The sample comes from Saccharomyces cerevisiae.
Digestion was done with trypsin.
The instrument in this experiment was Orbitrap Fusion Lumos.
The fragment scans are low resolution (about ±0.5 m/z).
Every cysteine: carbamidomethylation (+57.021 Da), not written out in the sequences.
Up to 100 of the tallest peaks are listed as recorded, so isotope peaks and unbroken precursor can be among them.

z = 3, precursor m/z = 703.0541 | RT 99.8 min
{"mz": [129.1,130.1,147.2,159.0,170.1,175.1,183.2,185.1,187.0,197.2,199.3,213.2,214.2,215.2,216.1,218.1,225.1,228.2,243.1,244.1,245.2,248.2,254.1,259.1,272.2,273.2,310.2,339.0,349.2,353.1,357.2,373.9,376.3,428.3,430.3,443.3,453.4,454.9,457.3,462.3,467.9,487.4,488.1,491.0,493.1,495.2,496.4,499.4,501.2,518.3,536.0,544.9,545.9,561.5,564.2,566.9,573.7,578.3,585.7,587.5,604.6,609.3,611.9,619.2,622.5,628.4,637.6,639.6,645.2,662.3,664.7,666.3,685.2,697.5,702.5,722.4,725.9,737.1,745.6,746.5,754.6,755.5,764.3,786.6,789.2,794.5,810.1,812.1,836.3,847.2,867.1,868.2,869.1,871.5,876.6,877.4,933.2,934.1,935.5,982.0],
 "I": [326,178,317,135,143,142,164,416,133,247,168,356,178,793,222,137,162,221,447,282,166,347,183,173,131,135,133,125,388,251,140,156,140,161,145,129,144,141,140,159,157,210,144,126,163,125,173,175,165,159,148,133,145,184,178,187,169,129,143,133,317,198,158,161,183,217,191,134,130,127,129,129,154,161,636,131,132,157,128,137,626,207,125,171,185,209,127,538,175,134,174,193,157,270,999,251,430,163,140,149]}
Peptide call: ELLEDGSIKREDLFITTK
Posterior probability: 99%
Alternative assignments: none
Explained intensity: 28% | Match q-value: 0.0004 | Protein: D-arabinose dehydrogenase [NAD(P)+] heavy chain (ARA1, P38115) | Taxon: Saccharomyces cerevisiae | Measured neutral mass: 2106.140 Da
Annotated peaks:
* 147.2 = y1
* 248.2 = y2
* 349.2 = y3
* 462.3 = y4
* 609.3 = y5
* 722.4 = y6
* 725.9 = y12(2+)
* 754.6 = y13(2+)
* 812.1 = y14(2+)
* 876.6 = y15(2+)
* 933.2 = y16(2+)
* 243.1 = b2
* 129.1 = y1-H2O
* 215.2 = a2